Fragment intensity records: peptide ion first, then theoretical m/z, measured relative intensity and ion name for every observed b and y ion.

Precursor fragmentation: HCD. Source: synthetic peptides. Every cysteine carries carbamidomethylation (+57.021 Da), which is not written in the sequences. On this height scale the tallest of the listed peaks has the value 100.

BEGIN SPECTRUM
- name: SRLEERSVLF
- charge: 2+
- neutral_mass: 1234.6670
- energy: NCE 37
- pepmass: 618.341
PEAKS
166.086|100 <y1>
244.140|11 <b2>
279.170|19 <y2>
386.209|25 <b6++>
429.725|19 <b7++>
465.271|21 <y4>
479.259|15 <b8++>
486.267|16 <b4>
535.801|19 <b9++>
615.310|20 <b5>
621.372|8 <y5>
750.414|21 <y6>
879.457|17 <y7>
992.541|43 <y8>
END SPECTRUM

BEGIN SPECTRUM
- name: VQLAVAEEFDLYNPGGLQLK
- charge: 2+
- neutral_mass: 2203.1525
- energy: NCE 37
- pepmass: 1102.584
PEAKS
147.113|4 <y1>
228.134|87 <b2>
260.197|3 <y2>
341.218|44 <b3>
388.255|8 <y3>
412.255|26 <b4>
501.340|8 <y4>
558.361|10 <y5>
615.382|8 <y6>
712.435|100 <y7>
826.478|17 <y8>
989.541|4 <y9>
1102.625|53 <y10>
1217.652|4 <y11>
1364.721|4 <y12>
1693.843|4 <y15>
END SPECTRUM

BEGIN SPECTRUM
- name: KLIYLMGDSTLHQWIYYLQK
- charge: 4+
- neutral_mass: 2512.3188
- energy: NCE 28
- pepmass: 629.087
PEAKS
147.113|6 <y1>
242.186|2 <b2>
275.171|8 <y2>
355.270|10 <b3>
357.695|3 <y5++>
388.255|8 <y3>
410.243|1 <b7++>
518.334|36 <b4>
551.319|12 <y4>
628.310|4 <y15+++>
631.418|100 <b5>
639.835|11 <y9++>
686.868|1 <b12++>
696.377|8 <y10++>
714.382|30 <y5>
746.901|8 <y11++>
750.898|7 <b13++>
762.458|11 <b6>
790.417|26 <y12++>
819.480|3 <b7>
827.466|6 <y6>
843.937|8 <b14++>
847.930|15 <y13++>
876.441|84 <y14++>
900.479|3 <b15++>
934.507|2 <b8>
941.961|20 <y15++>
998.503|1 <y16++>
1013.545|6 <y7>
1141.604|5 <y8>
1278.663|4 <y9>
END SPECTRUM

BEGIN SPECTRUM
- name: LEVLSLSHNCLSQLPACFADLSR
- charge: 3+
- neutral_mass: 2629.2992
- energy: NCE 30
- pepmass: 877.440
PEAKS
175.119|3 <y1>
243.134|24 <b2>
262.151|2 <y2>
342.202|15 <b3>
375.235|10 <y3>
434.703|1 <y7++>
455.286|3 <b4>
490.262|3 <y4>
518.748|22 <y9++>
542.318|2 <b5>
561.299|6 <y5>
575.290|3 <y10++>
577.287|7 <b10++>
633.829|2 <b11++>
677.345|3 <b12++>
708.367|9 <y6>
741.375|2 <b13++>
797.917|3 <b14++>
868.398|13 <y7>
879.493|1 <b8>
939.435|9 <y8>
993.536|2 <b9>
1036.488|100 <y9>
1088.517|2 <y19++>
1145.059|2 <y20++>
1149.572|8 <y10>
1153.567|6 <b10>
1194.594|2 <y21++>
1266.651|4 <b11>
1277.631|2 <y11>
1353.683|3 <b12>
1364.663|4 <y12>
1481.742|4 <b13>
1594.826|3 <b14>
END SPECTRUM

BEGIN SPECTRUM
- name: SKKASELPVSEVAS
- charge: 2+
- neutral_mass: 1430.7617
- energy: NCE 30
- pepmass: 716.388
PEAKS
106.050|5 <y1>
177.087|18 <y2>
216.134|11 <b2>
276.155|8 <y3>
344.229|5 <b3>
372.716|2 <b7++>
405.198|3 <y4>
415.266|7 <b4>
421.243|7 <b8++>
470.777|18 <b9++>
492.230|5 <y5>
502.298|3 <b5>
514.293|13 <b10++>
578.814|100 <b11++>
628.348|82 <b12++>
631.341|12 <b6>
663.867|55 <b13++>
672.872|2 <y13++>
688.351|30 <y7>
744.425|76 <b7>
801.435|7 <y8>
841.478|4 <b8>
940.546|31 <b9>
1027.578|10 <b10>
1156.621|37 <b11>
1216.642|4 <y12>
1255.689|13 <b12>
END SPECTRUM

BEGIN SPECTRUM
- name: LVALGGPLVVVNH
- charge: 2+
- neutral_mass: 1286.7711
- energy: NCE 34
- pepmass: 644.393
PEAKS
156.077|18 <y1>
213.160|100 <b2>
270.120|28 <y2>
284.197|75 <b3>
369.188|24 <y3>
389.235|8 <y7++>
397.281|2 <b4>
417.745|1 <y8++>
468.257|24 <y4>
567.325|8 <y5>
608.377|5 <b7>
680.409|2 <y6>
777.462|7 <y7>
834.483|5 <y8>
891.505|19 <y9>
1004.589|5 <y10>
1075.626|9 <y11>
END SPECTRUM

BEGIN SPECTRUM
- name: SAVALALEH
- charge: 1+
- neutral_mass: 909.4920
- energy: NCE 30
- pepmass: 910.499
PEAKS
156.077|61 <y1>
159.076|4 <b2>
258.145|33 <b3>
285.119|40 <y2>
329.182|67 <b4>
398.203|57 <y3>
442.266|53 <b5>
469.241|60 <y4>
513.303|100 <b6>
582.325|26 <y5>
626.387|23 <b7>
653.362|18 <y6>
752.430|8 <y7>
755.430|14 <b8>
END SPECTRUM

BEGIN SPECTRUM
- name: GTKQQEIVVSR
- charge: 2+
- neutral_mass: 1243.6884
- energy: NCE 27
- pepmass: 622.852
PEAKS
159.076|2 <b2>
175.119|7 <y1>
262.151|19 <y2>
287.171|14 <b3>
361.219|21 <y3>
415.230|31 <b4>
460.288|27 <y4>
479.769|5 <y8++>
535.796|4 <b10++>
543.289|10 <b5>
543.817|87 <y9++>
573.372|26 <y5>
594.341|16 <y10++>
672.331|7 <b6>
702.414|42 <y6>
785.415|9 <b7>
830.473|86 <y7>
884.484|9 <b8>
958.532|100 <y8>
983.552|8 <b9>
1070.584|2 <b10>
1086.627|7 <y9>
END SPECTRUM